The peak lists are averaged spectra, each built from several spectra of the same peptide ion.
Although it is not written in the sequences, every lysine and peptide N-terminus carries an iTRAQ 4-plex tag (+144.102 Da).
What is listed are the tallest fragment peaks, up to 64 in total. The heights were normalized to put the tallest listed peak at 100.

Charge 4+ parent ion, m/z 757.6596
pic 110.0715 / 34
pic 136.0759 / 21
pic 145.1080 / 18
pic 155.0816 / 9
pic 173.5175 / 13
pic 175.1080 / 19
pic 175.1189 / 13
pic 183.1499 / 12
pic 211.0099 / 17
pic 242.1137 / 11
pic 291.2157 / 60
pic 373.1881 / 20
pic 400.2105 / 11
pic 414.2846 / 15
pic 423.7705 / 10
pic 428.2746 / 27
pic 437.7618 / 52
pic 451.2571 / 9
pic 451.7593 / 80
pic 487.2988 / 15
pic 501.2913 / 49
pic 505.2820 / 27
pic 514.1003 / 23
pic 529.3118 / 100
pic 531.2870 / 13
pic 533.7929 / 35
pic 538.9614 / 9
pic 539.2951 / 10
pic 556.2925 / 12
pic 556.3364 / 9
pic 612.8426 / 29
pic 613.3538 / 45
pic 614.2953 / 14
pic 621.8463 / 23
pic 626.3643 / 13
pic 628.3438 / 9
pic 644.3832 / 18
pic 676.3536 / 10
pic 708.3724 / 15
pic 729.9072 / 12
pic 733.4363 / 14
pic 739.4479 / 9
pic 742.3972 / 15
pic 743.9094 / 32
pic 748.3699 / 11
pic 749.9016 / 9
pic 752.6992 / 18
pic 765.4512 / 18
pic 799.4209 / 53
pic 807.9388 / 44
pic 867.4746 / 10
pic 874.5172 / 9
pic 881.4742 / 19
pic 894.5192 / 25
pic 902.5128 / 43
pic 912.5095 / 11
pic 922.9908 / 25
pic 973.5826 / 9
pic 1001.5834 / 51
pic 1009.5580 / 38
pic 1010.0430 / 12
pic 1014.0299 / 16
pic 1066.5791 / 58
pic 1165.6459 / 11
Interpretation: YKGQHVPGSPFQFTVGPLGEGGAHK - confident
Formula: C131[13C]9H211N36[15N]3O36
Intensity explained: 68%
Cleavages seen: 17 of 24
Fragment matches: imm H = 110.0715; imm Y = 136.0759; cleaved tag = 145.1080; int PG = 155.0816; int PGS = 242.1137; y(1) = 291.2157; int PFQ = 373.1881; y(7) 2+ = 400.2105; y(2) = 428.2746; b(5) 2+ = 451.7593; b(6) 2+ = 501.2913; y(9) 2+ = 505.2820; y(10) 2+ = 533.7929; b(12) 3+ = 538.9614; b(12) 3+ isotope = 539.2951; y(4) = 556.3364; b(9)-H2O 2+ = 612.8426; y(5) = 613.3538; int PGSPFQ = 614.2953; b(9) 2+ = 621.8463; y(19) 3+ = 676.3536; y(6) = 742.3972; b(11) 2+ = 743.9094; b(4) = 765.4512; y(7) = 799.4209; b(12) 2+ = 807.9388; a(5) = 874.5172; b(13) 2+ = 881.4742; b(5) = 902.5128; y(8) = 912.5095; b(14)-H2O 2+ = 922.9908; a(6) = 973.5826; b(6) = 1001.5834; y(9) = 1009.5580; b(16) 2+ = 1010.0430; y(19) 2+ = 1014.0299; y(10) = 1066.5791; y(11) = 1165.6459

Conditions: Sample organism: Plasmodium falciparum. Note that fragmentation was by HCD.